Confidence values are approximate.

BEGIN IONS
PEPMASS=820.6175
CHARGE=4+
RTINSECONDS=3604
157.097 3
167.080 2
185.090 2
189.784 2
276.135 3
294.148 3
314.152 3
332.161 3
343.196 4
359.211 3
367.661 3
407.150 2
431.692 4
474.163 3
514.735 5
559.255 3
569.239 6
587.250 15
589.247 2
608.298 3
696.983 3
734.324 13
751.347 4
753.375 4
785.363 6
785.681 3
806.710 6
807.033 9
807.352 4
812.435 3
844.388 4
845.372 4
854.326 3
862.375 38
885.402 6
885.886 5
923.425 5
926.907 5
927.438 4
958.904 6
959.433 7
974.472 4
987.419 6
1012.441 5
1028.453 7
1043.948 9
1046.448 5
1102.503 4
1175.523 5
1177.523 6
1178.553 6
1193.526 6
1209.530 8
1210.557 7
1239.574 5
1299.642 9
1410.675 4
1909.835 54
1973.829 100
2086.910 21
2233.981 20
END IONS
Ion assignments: y2 at 294.15; y5 at 608.30; y9 at 1102.50; y10 at 1239.57; y13^2 at 785.36; y15^2 at 885.40; y16^2 at 958.90; y17 at 1973.83; y17^2 at 987.42; y18 at 2086.91; y18^2 at 1043.95; y19 at 2233.98; y21^2 at 1209.53; y21^3 at 806.71; b4 at 474.16; b5 at 587.25; b6 at 734.32; b7 at 862.38; b8 at 959.43; b9 at 1046.45; b10 at 1193.53; y2-H2O at 276.14; y6-H2O at 753.38; y16-CH4SO^2 at 926.91; y17-CH4SO at 1909.84; b5-H2O at 569.24; b9-H2O at 1028.45; b10-H2O at 1175.52; a5 at 559.26; internal-PS-CO at 157.10; internal-PS-H2O at 167.08; internal-PS at 185.09; internal-PSF at 332.16
Candidates, best first:
1. C[+57.0215]PESLFQPSFLGM[+15.9949]EAC[+57.0215]GIHETTYNSIM[+15.9949]K [confident, 98%]
Elemental formula: C141H215N35O47S4
Share of listed intensity explained: 76%
Cleavages seen: 15 of 27
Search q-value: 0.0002
Organism: Drosophila melanogaster
Observed mass: 3278.441 Da
Stretches of unproven order: C1-S4, E14-A15, C16-I18, E20-Y23, N24-I26, M27-K28

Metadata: The sample analysed here came from Drosophila melanogaster. Sample conditions: strain: S2 cells; material: nuclear extract; extract: immunoprecipitation eluate. Digestion of the proteins employed trypsin. Recorded on Orbitrap Fusion Lumos.